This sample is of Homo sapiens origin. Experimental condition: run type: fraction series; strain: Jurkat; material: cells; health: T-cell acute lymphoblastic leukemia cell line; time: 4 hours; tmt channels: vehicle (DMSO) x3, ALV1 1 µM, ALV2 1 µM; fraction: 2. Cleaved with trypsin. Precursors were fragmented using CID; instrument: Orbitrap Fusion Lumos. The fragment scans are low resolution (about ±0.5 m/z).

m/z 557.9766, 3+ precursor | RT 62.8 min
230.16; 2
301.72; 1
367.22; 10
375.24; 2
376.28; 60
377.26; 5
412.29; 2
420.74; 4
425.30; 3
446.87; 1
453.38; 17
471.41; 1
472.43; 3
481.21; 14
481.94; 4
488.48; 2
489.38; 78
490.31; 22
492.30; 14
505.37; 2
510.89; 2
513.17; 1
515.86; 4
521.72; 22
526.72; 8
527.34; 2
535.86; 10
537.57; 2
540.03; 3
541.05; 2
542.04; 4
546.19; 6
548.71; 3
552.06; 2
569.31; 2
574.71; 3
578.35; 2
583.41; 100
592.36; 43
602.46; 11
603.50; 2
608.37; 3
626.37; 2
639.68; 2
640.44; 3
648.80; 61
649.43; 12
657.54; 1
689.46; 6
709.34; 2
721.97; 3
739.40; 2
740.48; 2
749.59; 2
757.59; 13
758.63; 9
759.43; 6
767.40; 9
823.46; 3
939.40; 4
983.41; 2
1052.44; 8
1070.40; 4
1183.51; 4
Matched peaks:
376.28 y(1)
377.26 y(1) 13C
425.30 y(5)^2
472.43 y(2)-NH3
489.38 y(2)
490.31 y(2) 13C
492.30 b(6)^2
526.72 b(7)-H2O^2
535.86 b(7)^2
583.41 b(8)-H2O^2
592.36 b(8)^2
602.46 y(3)
603.50 y(3) 13C
608.37 b(3)
648.80 b(9)^2
689.46 y(4)
823.46 b(5)
983.41 b(6)
1052.44 b(7)-H2O
1070.40 b(7)
1183.51 b(8)
Peptide call: [+229.1629]-NTYTNC[+57.0215]SLIK[+229.1629]
Match confidence: 99%
Modifications: a TMT 6/10/11-plex tag on the N-terminus, carbamidomethylation on C6 and a TMT 6/10/11-plex tag on K10
Formula: C67[13C]8H124N16[15N]2O22S
Explained intensity: 70%
Cleavages seen: 6 of 9
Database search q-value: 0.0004
Protein: Cyclin-dependent kinase 8 (CDK8, P49336)
Location: 286-295
Protein's organism: Homo sapiens
Precursor neutral mass: 1670.908 Da
Stretches of unproven order: N1-Y3, T4-N5